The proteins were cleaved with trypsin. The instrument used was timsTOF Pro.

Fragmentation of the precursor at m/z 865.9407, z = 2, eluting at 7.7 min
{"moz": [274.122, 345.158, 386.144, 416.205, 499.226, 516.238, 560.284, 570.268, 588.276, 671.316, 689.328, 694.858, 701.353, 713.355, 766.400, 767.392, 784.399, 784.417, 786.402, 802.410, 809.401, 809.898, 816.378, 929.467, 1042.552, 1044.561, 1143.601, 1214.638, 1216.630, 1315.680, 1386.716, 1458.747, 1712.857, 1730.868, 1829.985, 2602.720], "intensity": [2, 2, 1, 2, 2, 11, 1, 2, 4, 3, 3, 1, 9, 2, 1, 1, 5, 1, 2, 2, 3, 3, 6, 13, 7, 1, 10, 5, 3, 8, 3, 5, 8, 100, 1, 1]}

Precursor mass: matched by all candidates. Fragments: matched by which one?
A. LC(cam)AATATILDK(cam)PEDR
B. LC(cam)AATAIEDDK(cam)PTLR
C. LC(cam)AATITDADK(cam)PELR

A
The counts of b and y ions that match are 15 for A, 9 for B and 6 for C.

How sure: 0.85
Fragment assignments:
| m/z | ion |
|---|---|
| 274.122 | b2+ |
| 345.158 | b3+ |
| 499.226 | b5-H2O+ |
| 516.238 | y4+ |
| 560.284 | a6+ |
| 570.268 | b6-H2O+ |
| 588.276 | b6+ |
| 671.316 | b7-H2O+ |
| 689.328 | b7+ |
| 701.353 | y5+ |
| 784.399 | b8-H2O+ |
| 802.410 | b8+ |
| 809.401 | y14++ |
| 809.898 | y14++ M+1 |
| 816.378 | y6+ |
| 929.467 | y7+ |
| 1042.552 | y8+ |
| 1143.601 | y9+ |
| 1214.638 | y10+ |
| 1315.680 | y11+ |
| 1386.716 | y12+ |
| 1730.868 | precursor+ |